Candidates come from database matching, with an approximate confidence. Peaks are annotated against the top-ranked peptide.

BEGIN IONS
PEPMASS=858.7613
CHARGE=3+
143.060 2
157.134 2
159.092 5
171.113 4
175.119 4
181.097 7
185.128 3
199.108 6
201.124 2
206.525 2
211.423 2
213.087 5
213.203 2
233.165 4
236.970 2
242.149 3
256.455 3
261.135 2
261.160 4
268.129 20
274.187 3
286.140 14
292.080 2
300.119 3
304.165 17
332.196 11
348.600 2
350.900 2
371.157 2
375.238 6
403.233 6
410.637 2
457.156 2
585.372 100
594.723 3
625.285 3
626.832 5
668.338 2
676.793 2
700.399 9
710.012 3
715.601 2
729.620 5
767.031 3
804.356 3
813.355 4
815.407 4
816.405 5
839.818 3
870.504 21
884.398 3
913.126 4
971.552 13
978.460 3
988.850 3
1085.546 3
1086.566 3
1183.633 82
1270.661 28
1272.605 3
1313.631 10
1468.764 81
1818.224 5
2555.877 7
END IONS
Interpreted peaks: y1 175.119, y2 274.187, y3 375.238, y5 585.372, y6 700.399, y8 870.504, y9 971.552, y11 1183.633, y12 1270.661, y14 1468.764, b2 261.160, y12-H2O^2 626.832, a2 233.165, internal GL 171.113, internal PT-H2O 181.097, internal PT 199.108, internal TV 201.124, internal PD 213.087, internal LQ 242.149, internal PTS-H2O 268.129, internal PTS 286.140, internal SPD 300.119, internal PDTG 371.157, Imm-W 159.092
Ranked matches:
#1 FLQTEDSWVPTSPDTGLDPLTVR [firm, 99%]
PTMs: none | Monoisotopic mass: 2573.2649 Da | Precursor neutral mass: 2573.262 Da | Stretches of unproven order: F1-L2, Q3-V9, P10-T11, P13-D14, G16-L17, P19-L20

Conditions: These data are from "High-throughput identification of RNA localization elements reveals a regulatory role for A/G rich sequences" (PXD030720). Species sampled: Mus musculus. Recorded for this sample: material: RNA pull-down eluate from differentiated neuronal cell lysate; extract: desthiobiotinylated RNA affinity purification. Digestion protease: trypsin. The data come from Q Exactive HF. Peaks come from MaxQuant's processed lists, in which most multiply charged fragments are given as 1+.